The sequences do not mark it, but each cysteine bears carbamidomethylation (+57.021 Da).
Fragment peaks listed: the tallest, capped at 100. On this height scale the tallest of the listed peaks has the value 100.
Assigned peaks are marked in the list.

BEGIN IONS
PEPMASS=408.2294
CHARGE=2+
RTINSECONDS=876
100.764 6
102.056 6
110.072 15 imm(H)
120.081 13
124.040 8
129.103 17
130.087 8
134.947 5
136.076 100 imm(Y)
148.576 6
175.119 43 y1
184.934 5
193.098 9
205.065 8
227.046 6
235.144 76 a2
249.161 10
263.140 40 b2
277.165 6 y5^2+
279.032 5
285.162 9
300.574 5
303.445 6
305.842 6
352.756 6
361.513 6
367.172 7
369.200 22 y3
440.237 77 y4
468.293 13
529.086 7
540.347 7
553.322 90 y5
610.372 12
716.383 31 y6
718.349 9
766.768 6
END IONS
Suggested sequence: VYIAGHR (firm, 99%)
PTMs: none
Chemical formula: C37H58N12O9
Monoisotopic mass: 814.4450 Da
Precursor error: -0.9 ppm
Share of listed intensity explained: 70%
Protein match: GDP-L-fucose synthase (epiA, P71791)
Neutral mass: 814.444 Da

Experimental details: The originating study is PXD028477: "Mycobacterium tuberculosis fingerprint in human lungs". The study's record names Homo sapiens and Mycobacterium tuberculosis H37Rv. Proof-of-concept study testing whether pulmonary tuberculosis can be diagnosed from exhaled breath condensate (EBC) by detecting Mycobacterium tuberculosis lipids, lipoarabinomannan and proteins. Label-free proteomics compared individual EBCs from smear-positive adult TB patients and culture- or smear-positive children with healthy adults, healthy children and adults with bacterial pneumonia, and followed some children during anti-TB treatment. Conditions of this sample: material: exhaled breath condensate; extract: total protein, trypsin digest. The protease here was trypsin. Tandem mass spectra were obtained on Q Exactive HF-X.